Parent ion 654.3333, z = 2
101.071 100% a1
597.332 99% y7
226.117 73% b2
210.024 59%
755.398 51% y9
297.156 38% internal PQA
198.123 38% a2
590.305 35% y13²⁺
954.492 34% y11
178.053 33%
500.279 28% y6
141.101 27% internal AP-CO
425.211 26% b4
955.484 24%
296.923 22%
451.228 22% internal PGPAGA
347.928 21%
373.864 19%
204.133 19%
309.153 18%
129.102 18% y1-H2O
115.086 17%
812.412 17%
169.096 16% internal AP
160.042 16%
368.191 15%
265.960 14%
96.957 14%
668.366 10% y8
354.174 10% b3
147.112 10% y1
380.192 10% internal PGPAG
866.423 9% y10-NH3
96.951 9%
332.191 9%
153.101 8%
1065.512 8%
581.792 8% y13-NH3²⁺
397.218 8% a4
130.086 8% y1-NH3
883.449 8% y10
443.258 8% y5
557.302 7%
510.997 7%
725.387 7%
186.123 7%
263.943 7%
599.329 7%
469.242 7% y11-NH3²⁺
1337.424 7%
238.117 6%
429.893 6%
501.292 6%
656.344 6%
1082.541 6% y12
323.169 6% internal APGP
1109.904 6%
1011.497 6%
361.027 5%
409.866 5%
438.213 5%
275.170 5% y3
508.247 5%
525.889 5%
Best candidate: (+57.02)-APQAQSAPGPAGAK (80%)
Observed mass: 1306.652 Da

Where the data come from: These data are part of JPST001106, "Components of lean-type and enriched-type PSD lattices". Sample details: organism: Rattus norvegicus. Digestion protease: trypsin. Spectra were acquired by HCD fragmentation; the instrument was Q Exactive.